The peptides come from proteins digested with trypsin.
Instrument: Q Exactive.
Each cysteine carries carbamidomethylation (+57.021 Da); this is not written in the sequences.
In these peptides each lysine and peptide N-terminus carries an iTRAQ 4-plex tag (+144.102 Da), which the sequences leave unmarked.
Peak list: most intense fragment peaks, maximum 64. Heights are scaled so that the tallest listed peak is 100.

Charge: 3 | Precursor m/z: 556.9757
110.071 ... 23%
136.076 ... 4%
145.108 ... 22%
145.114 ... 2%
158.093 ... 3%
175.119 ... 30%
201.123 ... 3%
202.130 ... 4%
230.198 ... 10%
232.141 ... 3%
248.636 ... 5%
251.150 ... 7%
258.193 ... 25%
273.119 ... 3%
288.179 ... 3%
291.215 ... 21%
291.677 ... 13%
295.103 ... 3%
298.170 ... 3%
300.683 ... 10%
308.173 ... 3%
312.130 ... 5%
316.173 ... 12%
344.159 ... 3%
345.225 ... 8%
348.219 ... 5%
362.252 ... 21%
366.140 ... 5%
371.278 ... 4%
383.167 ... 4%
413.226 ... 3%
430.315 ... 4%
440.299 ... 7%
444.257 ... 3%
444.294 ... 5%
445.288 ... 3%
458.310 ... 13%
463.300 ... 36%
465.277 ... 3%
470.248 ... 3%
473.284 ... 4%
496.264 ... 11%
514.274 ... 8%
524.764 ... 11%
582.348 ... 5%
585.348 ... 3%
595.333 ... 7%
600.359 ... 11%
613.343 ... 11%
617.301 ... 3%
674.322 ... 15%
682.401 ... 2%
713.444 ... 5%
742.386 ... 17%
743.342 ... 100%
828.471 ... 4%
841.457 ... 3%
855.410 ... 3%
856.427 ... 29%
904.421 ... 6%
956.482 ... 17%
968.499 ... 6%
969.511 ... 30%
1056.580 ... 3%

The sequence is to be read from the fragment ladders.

The precursor sits at m/z 556.9757 with charge 3+, so the neutral mass is 1667.905 Da.

Starting from water plus a proton (19.018), the y series reads from the C-terminus:
y1 291.215: +272.197 = K(+144.10)
y2 362.252: +71.037 = A
y3 463.300: +101.048 = T
y4 600.359: +137.059 = H
y5 713.444: +113.085 = L/I
y6 828.471: +115.027 = D
y8 1056.580: +228.109 = a gap that fits D + L/I, or E + V, or M + P (order open)
Gap between the last y ion and the whole peptide (MH+): 612.33 = an open gap

b series (read from the N-terminus; start 1.007, a proton):
b1 202.130: +201.123 = G with the terminal +144.10
b2 316.173: +114.043 = N
b3 413.226: +97.053 = P
b4 514.274: +101.048 = T
b5 613.343: +99.069 = V
b6 742.386: +129.043 = E
b7 841.457: +99.071 = V
b8 956.482: +115.025 = D

Assigned peptide GNPTVEVDLHTAK, theoretical mass 1667.909 Da. The steps do not tell L from I, so the letters chosen there are not shown by the ladders.

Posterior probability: 0.99
Annotation: y1 291.215, y2 362.252, y3 463.300, y4 600.359, y4^2+ 300.683, y5 713.444, y6 828.471, y8 1056.580, b1 202.130, b2 316.173, b3 413.226, b4 514.274, b5 613.343, b6 742.386, b7 841.457, b8 956.482, y2-NH3 345.225, y3-H2O 445.288, y4-H2O 582.348, y4-H2O^2+ 291.677, y5-H2O^2+ 348.219, b4-H2O 496.264, b5-H2O 595.333, a2 288.179, a5 585.348, imm(H) 110.071, cleaved tag 145.108